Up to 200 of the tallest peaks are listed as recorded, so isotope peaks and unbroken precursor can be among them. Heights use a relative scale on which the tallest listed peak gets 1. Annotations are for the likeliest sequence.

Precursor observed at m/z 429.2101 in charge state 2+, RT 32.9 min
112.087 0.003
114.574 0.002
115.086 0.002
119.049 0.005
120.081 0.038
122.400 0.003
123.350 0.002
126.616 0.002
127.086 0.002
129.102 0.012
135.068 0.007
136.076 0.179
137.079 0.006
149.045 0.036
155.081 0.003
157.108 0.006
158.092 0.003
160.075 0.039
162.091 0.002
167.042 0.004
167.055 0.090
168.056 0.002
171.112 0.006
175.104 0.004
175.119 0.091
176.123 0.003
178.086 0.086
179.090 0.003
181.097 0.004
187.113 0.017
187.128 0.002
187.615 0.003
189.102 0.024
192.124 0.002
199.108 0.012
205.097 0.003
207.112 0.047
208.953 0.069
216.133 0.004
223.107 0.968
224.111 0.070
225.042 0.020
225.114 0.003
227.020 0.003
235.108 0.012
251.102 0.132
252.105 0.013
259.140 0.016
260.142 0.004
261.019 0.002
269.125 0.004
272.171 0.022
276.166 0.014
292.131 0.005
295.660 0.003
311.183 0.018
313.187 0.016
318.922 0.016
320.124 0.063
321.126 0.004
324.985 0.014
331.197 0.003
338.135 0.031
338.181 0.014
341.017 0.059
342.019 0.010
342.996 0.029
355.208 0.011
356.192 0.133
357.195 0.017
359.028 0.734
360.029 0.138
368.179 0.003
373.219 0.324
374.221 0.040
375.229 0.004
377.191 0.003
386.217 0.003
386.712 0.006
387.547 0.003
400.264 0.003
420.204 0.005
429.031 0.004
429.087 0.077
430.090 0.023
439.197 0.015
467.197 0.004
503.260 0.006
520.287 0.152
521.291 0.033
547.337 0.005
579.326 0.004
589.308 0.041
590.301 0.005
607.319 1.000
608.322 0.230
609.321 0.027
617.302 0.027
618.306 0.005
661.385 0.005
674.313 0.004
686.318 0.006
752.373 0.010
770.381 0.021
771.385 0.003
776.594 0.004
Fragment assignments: 175.119 [y1 +R], 276.166 [y2 +T], 373.219 [y3 +P], 520.287 [y4 +F], 607.319 [y5 +S], 770.381 [y6 +Y], 251.102 [b2 +SY], 338.135 [b3 +S], 157.108 [y1-H2O], 158.092 [y1-NH3], 259.140 [y2-NH3], 355.208 [y3-H2O], 356.192 [y3-NH3], 503.260 [y4-NH3], 589.308 [y5-H2O], 752.373 [y6-H2O], 320.124 [b3-H2O], 467.197 [b4-H2O], 223.107 [a2], 420.204 [p-H2O²⁺], 171.112 [internal PT-CO], 181.097 [internal PT-H2O], 199.108 [internal PT], 207.112 [internal SF-CO], 235.108 [internal SF], 112.087 [immonium R-NH3], 120.081 [immonium F], 136.076 [immonium Y], 137.079 [immonium Y isotope], 176.123 [y1 isotope], 224.111 [a2 isotope], 225.114 [a2 2nd isotope], 252.105 [b2 isotope], 260.142 [y2-NH3 isotope], 321.126 [b3-H2O isotope], 357.195 [y3-NH3 isotope], 374.221 [y3 isotope], 521.291 [y4 isotope], 608.322 [y5 isotope], 609.321 [y5 2nd isotope], 771.385 [y6 isotope]
Interpretation: SYSFPTR (99%)
Elemental formula: C39H56N10O12 | Monoisotopic mass: 856.4079 Da | Protein: Hypoxia-inducible factor 1-alpha inhibitor (HIF1AN, Q9NWT6) | Residues: 34-40 | Species: Homo sapiens | Precursor neutral mass: 856.406 Da | Order taken from the database: none

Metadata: The sample material stems from Homo sapiens. Protein digestion was performed with trypsin. Fragmentation technique: HCD.